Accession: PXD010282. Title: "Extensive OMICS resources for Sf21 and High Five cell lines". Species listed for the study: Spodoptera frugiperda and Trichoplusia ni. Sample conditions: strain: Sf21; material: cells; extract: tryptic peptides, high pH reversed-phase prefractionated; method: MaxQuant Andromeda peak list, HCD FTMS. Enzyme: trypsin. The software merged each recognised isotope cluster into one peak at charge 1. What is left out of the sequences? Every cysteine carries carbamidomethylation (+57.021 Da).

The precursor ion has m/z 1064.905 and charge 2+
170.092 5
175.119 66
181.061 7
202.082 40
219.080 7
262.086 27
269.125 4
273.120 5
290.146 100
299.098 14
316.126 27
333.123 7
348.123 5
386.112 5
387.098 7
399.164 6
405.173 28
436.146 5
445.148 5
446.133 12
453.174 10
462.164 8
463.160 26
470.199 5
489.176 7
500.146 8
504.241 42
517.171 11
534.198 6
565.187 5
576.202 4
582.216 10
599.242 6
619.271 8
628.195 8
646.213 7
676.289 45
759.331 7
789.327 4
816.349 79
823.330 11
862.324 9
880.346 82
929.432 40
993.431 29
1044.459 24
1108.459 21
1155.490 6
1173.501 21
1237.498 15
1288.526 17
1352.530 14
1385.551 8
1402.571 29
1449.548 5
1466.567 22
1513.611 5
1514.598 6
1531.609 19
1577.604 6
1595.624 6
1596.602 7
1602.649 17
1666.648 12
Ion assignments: y1 (175.119), b2 (202.082), internal-M[+15.9949]A (219.080), internal-NM[+15.9949] (262.086), y2-NH3 (273.120), y2 (290.146), b3-NH3 (299.098), b3 (316.126), internal-NM[+15.9949]A (333.123), internal-M[+15.9949]AE (348.123), b4-CH4SO (399.164), y3 (405.173), b4-H2O (445.148), b4-NH3 (446.133), internal-NM[+15.9949]AE (462.164), b4 (463.160), b5-CH4SO (470.199), y4 (504.241), b5-NH3 (517.171), b5 (534.198), b6-CH4SO (599.242), y5 (619.271), b6-NH3 (646.213), y6 (676.289), y7-CH4SO (759.331), y8-CH4SO (816.349), y7 (823.330), y8 (880.346), y9-CH4SO (929.432), y9 (993.431), y10-CH4SO (1044.459), y10 (1108.459), y11-CH4SO (1173.501), y11 (1237.498), y12-CH4SO (1288.526), y12 (1352.530), y13-CH4SO (1402.571), y13-NH3 (1449.548), y13 (1466.567), y14-CH4SO (1531.609), y14-H2O (1577.604), y14 (1595.624), y14 13C (1596.602), y15-CH4SO (1602.649), y15 (1666.648)
Leading candidate: SNNM[+15.9949]AENDEDIGM[+15.9949]GDVDDR
Conf.: almost certain
Not ruled out: none close
Mods: oxidation on M4 and oxidation on M13
Molecular formula: C79H125N25O40S2
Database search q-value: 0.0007
Neutral mass: 2127.795 Da
Order not fixed by the main ion series: S1-N2